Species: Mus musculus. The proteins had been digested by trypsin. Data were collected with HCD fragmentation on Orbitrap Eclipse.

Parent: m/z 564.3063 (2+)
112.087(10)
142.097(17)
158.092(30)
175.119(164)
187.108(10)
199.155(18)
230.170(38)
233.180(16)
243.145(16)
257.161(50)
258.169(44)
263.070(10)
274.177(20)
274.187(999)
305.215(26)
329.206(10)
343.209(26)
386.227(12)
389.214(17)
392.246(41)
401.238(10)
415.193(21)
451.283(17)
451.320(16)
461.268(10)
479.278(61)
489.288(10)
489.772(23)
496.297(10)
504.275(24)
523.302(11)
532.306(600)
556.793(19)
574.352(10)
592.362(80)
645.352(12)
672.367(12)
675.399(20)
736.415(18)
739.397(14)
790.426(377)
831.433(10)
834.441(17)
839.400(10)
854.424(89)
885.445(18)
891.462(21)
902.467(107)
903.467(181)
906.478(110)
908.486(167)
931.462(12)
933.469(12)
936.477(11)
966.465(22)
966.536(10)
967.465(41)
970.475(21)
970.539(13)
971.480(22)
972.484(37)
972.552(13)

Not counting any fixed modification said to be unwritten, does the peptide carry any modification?
Yes. Modification(s): a TMTpro tag on the N-terminus and oxidation on M4.

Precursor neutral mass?
Result 1126.598 Da; calc: (m/z − 1.00728) × 2.

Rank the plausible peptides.
(+304.21)-SSIM(+15.99)DVR, very strong

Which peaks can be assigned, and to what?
{"112.087": "immonium R-NH3", "158.092": "y1-NH3", "175.119": "y1", "257.161": "y2-NH3", "263.070": "int M(+15.99)D", "274.187": "y2", "305.215": "tag ion", "389.214": "y3", "392.246": "b1", "451.283": "a2", "461.268": "b2-H2O", "479.278": "b2", "532.306": "prec-CH4SO^2", "574.352": "b3-H2O", "592.362": "b3", "672.367": "y6-CH4SO", "675.399": "b4-CH4SO", "739.397": "b4", "790.426": "b5-CH4SO", "854.424": "b5"}

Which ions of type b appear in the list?
b1, b2, b3, b4 and b5.

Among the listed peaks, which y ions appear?
y1, y2 and y3.